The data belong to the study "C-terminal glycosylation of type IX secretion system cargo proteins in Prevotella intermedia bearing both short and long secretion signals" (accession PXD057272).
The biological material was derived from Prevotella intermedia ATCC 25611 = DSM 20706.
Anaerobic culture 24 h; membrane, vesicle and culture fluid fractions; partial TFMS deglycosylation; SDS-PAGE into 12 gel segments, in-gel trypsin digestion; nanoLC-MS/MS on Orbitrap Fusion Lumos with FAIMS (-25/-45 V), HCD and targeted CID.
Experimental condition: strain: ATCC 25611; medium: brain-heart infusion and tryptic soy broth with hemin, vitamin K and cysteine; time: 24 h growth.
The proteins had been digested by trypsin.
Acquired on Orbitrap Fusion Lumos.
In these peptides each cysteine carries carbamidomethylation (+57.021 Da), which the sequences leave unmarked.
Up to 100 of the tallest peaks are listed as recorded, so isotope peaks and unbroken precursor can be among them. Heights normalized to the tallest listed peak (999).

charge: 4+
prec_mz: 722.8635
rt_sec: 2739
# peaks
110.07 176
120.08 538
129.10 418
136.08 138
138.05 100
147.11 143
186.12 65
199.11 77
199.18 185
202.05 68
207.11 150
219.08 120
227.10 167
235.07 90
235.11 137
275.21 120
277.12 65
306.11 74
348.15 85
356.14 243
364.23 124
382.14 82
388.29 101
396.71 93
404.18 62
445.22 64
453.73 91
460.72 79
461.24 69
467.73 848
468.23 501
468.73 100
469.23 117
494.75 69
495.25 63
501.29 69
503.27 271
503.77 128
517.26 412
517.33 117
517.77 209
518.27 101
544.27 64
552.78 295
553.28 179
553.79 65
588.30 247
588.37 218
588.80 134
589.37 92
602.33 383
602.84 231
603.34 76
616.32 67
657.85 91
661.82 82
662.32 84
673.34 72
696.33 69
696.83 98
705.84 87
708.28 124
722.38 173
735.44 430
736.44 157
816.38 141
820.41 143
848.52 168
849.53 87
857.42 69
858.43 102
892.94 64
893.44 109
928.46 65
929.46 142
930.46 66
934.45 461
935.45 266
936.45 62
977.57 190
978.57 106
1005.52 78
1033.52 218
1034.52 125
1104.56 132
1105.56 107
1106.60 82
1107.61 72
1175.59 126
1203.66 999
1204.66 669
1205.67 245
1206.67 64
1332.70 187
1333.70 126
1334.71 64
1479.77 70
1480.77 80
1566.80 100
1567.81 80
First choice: LIHHN(deam)GFNVAAM(ox)SFEPEEIFAEIKK (confidence 0.98)
PTMs: deamidation on N5 and oxidation on M12; Explained intensity: 87%; Observed mass: 2887.425 Da
Explained peaks: 1203.66 y10, 467.73 b8²⁺, 1204.66 y10+i, 120.08 F immonium, 468.23 b8²⁺+i, 934.45 b8, 735.44 y6, 129.10 y1-H2O, 517.26 b9²⁺, 602.33 y10²⁺, 552.78 b10²⁺, 935.45 b8+i, 588.30 b11²⁺, 1205.67 y10+2i, 356.14 int EPE, 602.84 y10²⁺+i, 588.37 y5, 1033.52 b9, 517.77 b9²⁺+i, 977.57 y8, 1332.70 y11, 199.18 a2, 553.28 b10²⁺+i, 110.07 H immonium, 848.52 y7, 227.10 int EP, 736.44 y6+i, 207.11 int SF-CO, 147.11 y1, 820.41 b7, 235.11 int SF, 588.80 b11²⁺+i, 1104.56 b10, 1333.70 y11+i, 1175.59 b11, 1034.52 b9+i, 364.23 b3, 275.21 y2, 219.08 int AM(ox), 469.23 int PEEI, 517.33 y4, 893.44 y15²⁺+i, 1105.56 b10+i, 978.57 y8+i, 388.29 y3, 518.27 b9²⁺+2i, 468.73 b8²⁺+2i, 1566.80 y13, 696.83 b13-H2O²⁺+i, 589.37 y5+i, 657.85 y11-H2O²⁺, 235.07 int M(ox)S, 849.53 y7+i, 348.15 int FAE, 662.32 b12²⁺+i, 382.14 int M(ox)SF, 1106.60 y9, 661.82 b12²⁺, 1480.77 y12+i, 1567.81 y13+i, 1005.52 a9, 199.11 int EP-CO, 603.34 y10²⁺+2i, 306.11 int AM(ox)S, 1107.61 y9+i, 673.34 b6, 1479.77 y12, 857.42 y14²⁺, 696.33 b13-H2O²⁺, 501.29 b4, 461.24 int EIFA, 616.32 b5, 928.46 y16²⁺, 277.12 int FE, 553.79 b10²⁺+2i, 1206.67 y10+3i, 544.27 b10-NH3²⁺, 1334.71 y11+2i, 892.94 y15²⁺, 936.45 b8+2i